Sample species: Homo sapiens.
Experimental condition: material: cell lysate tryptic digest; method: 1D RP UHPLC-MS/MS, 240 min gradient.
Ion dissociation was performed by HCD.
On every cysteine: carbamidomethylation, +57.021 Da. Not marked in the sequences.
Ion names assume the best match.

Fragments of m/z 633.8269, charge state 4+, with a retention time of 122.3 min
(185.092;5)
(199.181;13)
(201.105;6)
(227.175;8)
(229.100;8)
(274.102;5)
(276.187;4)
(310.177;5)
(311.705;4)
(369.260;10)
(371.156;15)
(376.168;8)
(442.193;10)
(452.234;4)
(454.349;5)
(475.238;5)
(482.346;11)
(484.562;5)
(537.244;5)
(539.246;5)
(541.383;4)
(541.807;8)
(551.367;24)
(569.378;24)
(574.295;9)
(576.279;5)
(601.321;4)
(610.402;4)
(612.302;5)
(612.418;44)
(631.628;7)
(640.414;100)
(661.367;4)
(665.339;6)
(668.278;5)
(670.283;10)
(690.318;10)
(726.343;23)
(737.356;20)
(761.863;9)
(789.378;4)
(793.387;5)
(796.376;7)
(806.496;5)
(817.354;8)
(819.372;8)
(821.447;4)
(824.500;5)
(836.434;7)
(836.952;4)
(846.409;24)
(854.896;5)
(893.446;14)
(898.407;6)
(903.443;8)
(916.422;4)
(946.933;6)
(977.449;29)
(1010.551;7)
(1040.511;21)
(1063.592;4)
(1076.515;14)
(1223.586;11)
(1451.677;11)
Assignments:
  310.177 y2
  576.279 y4
  690.318 y5
  789.378 y6
  846.409 y7
  977.449 y8
  1076.515 y9
  1223.586 y10
  612.302 y10²⁺
  1451.677 y12
  726.343 y12²⁺
  484.562 y12³⁺
  761.863 y13²⁺
  819.372 y14²⁺
  854.896 y15²⁺
  898.407 y16²⁺
  946.933 y17²⁺
  631.628 y17³⁺
  369.260 b3
  482.346 b4
  569.378 b5
  640.414 b6
  824.500 b8
  1010.551 b10
  551.367 b5-H2O
  276.187 b5-H2O²⁺
  311.705 b6-H2O²⁺
  806.496 b8-H2O
  1063.592 b11-H2O
  454.349 a4
  541.383 a5
  612.418 a6
  185.092 int. PS
  201.105 int. PM-CO
  229.100 int. PM
  274.102 int. SAD
  371.156 int. PSAD
  376.168 int. PMF
  442.193 int. PSADA
  475.238 int. PMFV
  539.246 int. PSADAP
Top candidate: RVIISAPSADAPMFVMGVNHEKY
Certainty: 0.99
Molecular formula: C113H178N30O32S2; Monoisotopic mass: 2531.2665 Da; Precursor mass error: +4.7 ppm; Protein match: Glyceraldehyde-3-phosphate dehydrogenase (GAPDH, P04406); Position in protein: 118-140; Protein's organism: Homo sapiens; Neutral mass: 2531.278 Da; Order taken from the database: R1-I3, P12-M13, H20-E21, K22-Y23
Probable co-eluting peptide: ILFGVYGDVQR, 2+, precursor 633.85. Ions: b2 227.175, y5 574.295, y6 737.356, y8 893.446, y9 1040.511